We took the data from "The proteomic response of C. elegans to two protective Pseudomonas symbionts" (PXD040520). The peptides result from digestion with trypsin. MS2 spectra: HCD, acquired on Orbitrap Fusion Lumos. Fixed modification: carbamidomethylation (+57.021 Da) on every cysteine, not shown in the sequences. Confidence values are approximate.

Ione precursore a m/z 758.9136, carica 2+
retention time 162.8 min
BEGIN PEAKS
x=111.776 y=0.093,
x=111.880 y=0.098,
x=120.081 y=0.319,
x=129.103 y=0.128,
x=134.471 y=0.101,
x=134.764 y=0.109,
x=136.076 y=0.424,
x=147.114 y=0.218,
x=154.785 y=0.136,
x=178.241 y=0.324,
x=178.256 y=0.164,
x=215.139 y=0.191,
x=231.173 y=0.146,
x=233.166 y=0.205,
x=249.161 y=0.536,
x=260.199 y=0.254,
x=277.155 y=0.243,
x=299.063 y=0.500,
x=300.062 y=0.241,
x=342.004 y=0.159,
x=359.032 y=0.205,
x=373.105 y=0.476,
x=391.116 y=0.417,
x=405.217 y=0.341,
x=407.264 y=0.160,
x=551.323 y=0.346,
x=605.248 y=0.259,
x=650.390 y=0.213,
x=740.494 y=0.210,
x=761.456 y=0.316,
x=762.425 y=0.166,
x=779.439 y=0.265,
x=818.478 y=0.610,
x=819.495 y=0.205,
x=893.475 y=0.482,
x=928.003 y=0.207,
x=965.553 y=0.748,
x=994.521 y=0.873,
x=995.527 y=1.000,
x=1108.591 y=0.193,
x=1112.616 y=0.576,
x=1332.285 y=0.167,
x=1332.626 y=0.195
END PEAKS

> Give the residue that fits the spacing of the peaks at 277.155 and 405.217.
For a gap of 128.062, the match is glutamine (Q), with residue mass 128.059.

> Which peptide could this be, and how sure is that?
YLQFFGPFGSLLK - confident

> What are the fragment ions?
120.081 -> imm F, 129.103 -> y1-H2O, 136.076 -> imm Y, 147.114 -> y1, 249.161 -> a2, 260.199 -> y2, 277.155 -> b2, 405.217 -> b3, 761.456 -> y7, 818.478 -> y8, 965.553 -> y9, 1112.616 -> y10

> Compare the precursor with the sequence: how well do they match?
Since the calculated m/z is 758.9136, the error works out to 0.0 ppm.

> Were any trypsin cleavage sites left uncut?
No, none.

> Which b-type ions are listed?
b2 and b3.

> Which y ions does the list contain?
y1, y2, y7, y8, y9 and y10.